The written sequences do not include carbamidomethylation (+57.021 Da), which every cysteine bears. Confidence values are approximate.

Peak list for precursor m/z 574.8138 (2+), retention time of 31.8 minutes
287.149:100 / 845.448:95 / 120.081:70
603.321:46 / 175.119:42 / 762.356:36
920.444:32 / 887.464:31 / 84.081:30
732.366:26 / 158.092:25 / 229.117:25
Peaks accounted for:
| m/z | ion |
|---|---|
| 120.081 | immonium F |
| 158.092 | y1-17 |
| 175.119 | y1 |
| 287.149 | b2-17 |
| 603.321 | y6 |
| 732.366 | y7 |
| 845.448 | y8 |
Assignment: FRLEAQAASR
Assignment confidence: near certain
Modified residues: none
Chemical formula: C49H81N17O15
Calculated monoisotopic mass: 1147.6098 Da
Precursor error: +2.8 ppm
Stretches of unproven order: F1-R2, A5-S9

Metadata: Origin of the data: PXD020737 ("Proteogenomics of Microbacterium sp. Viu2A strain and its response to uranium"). Species sampled: Microbacterium sp. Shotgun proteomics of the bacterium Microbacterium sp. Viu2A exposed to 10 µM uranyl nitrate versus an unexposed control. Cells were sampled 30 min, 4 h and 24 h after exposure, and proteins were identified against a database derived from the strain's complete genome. Sample details: strain: Viu2A. Digested with trypsin. The spectra were recorded on Q Exactive HF.